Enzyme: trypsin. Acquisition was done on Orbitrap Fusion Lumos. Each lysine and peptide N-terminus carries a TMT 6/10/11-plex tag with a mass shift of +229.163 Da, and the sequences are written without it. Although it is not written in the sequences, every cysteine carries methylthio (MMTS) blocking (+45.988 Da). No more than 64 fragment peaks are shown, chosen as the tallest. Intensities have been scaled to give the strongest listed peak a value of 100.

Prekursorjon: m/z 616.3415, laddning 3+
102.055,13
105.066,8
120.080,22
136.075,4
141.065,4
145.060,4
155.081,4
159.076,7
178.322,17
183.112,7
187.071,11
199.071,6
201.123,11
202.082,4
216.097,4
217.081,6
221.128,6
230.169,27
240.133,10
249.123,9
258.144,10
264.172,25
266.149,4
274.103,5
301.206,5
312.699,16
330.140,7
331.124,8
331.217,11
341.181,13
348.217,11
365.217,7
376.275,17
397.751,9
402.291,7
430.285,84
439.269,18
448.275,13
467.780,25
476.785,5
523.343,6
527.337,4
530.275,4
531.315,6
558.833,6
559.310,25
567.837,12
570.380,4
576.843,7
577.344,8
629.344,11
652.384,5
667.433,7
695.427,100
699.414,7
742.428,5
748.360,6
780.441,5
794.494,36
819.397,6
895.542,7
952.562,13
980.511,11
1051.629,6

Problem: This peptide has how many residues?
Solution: 17 residues in total.

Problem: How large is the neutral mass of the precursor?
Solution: Neutral mass = 3 × (m/z − 1.00728) = 1846.003 Da.

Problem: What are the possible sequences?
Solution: TVPPAVTGVTFLSGGQS
Confidence: 99%

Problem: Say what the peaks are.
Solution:
ion	m/z
b1	331.217
b2	430.285
b3	527.337
b5	695.427
b6	794.494
b7	895.542
b8	952.562
b9	1051.629
y2-H2O	216.097
y2-NH3	217.081
y3-NH3	274.103
y4-H2O	330.140
y4-NH3	331.124
a2	402.291
a5	667.433
internal TG-H2O	141.065
internal SG	145.060
internal TG	159.076
internal VT-H2O	183.112
internal VT	201.123
internal SGG	202.082
internal TF-CO	221.128
internal VTG-H2O	240.133
internal TF	249.123
internal VTG	258.144
internal PPA	266.149
internal VPPA	365.217
imm F	120.080
tag ion	230.169

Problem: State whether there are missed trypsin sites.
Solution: Missed sites: 0.

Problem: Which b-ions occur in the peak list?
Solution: b1, b2, b3, b5, b6, b7, b8 and b9.

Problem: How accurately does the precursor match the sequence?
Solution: The theoretical m/z is 616.3419, which gives an error of -0.7 ppm.